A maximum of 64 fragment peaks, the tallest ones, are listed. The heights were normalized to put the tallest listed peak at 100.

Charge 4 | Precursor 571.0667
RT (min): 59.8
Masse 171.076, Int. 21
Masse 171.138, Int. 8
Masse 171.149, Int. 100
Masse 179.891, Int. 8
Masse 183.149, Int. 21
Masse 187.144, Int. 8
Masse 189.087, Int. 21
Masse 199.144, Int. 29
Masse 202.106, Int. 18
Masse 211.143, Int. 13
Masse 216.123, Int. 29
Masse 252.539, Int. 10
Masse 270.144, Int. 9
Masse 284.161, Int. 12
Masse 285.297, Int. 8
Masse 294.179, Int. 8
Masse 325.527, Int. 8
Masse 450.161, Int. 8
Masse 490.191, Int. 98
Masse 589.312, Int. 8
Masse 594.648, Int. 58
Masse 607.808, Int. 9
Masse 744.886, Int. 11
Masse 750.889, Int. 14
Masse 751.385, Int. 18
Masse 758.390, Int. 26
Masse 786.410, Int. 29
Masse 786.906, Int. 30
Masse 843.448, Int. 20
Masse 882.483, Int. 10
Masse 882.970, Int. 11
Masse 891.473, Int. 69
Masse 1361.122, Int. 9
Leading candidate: VVSTLPIAH(+57.02)QDWLRGKEFK
Reliability: long shot, 15%
Competing matches: VVSTLPIAHQDWLRGKE(+57.02)FK (long shot, 10%); VVSTLPIAHQD(+57.02)WLRGKEFK (long shot, 10%)
Peaks accounted for, assuming the first: 171.076 = int(ST-H2O), 171.149 = a2, 183.149 = int(LP-CO), 189.087 = int(ST), 199.144 = b2, 211.143 = int(LP), 294.179 = y2, 594.648 = y14 3+, 750.889 = y11 2+, 751.385 = y11 2+ isotope, 786.410 = y12 2+, 786.906 = y12 2+ isotope, 882.483 = y14-H2O 2+, 882.970 = y14-NH3 2+, 891.473 = y14 2+

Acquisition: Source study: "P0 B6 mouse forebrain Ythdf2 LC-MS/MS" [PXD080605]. Sample conditions: organism: Mus musculus; strain: C57BL/6; material: forebrain; time: postnatal day 0; genotype: wild type; treatment: IgG control pull-down; extract: co-immunoprecipitation, in-gel digest. Protease: trypsin. Instrument and fragmentation method: Q Exactive Plus, HCD.